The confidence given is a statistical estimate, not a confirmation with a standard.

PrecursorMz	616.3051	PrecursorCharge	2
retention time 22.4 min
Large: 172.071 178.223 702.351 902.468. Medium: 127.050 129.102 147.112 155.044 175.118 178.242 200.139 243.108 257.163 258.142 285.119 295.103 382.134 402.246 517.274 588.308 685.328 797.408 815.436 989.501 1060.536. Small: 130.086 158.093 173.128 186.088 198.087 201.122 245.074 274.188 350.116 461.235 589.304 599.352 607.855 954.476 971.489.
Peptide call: GNASSLNADGAVR
Posterior probability: 0.99
PTMs: none | Calculated monoisotopic mass: 1230.5953 Da | Precursor error: +0.3 ppm | Intensity explained: 57% | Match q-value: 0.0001 | Order taken from the database: G1-N2, G10-A11
Peak annotations: 175.118: y1, 274.188: y2, 402.246: y4, 517.274: y5, 588.308: y6, 702.351: y7, 815.436: y8, 902.468: y9, 989.501: y10, 1060.536: y11, 172.071: b2, 243.108: b3, 158.093: y1-NH3, 257.163: y2-NH3, 685.328: y7-NH3, 971.489: y10-H2O, 155.044: b2-NH3, 173.128: internal-SL-CO, 186.088: internal-NA, 201.122: internal-SL

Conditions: The sample was prepared from Arabidopsis thaliana. Conditions of this sample: strain: Col-0; method: IP-MS, 140 min gradient, Orbitrap. The peptides come from proteins digested with trypsin. The fragmentation method was HCD.